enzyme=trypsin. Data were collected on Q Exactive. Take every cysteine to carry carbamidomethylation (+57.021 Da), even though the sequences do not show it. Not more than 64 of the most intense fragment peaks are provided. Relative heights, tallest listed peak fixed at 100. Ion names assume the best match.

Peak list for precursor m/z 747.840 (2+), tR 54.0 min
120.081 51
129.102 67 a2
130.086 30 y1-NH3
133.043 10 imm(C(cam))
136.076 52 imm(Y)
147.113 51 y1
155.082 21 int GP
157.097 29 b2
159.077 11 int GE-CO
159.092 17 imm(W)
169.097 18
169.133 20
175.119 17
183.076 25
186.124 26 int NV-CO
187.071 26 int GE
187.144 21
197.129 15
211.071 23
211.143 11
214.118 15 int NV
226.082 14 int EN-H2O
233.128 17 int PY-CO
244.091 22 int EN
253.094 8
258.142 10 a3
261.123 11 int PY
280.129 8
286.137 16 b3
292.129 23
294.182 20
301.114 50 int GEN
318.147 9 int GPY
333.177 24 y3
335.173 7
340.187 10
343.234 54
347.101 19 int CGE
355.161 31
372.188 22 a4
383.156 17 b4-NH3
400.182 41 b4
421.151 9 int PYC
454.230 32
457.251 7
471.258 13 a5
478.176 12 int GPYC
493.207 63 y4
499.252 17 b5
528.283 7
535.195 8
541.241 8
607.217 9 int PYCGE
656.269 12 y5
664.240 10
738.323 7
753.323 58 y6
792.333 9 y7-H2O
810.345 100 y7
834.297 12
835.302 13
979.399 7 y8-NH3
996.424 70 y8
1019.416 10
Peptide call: VGENVWGPYCGEK
Assignment confidence: 0.99
Chemical formula: C66H95N17O21S | Calculated mass: 1493.6609 Da | Backbone bonds with an ion: 10 of 12 | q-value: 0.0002 | Neutral mass: 1493.665 Da | Residues whose order the peaks leave open: V1-G2, G11-E12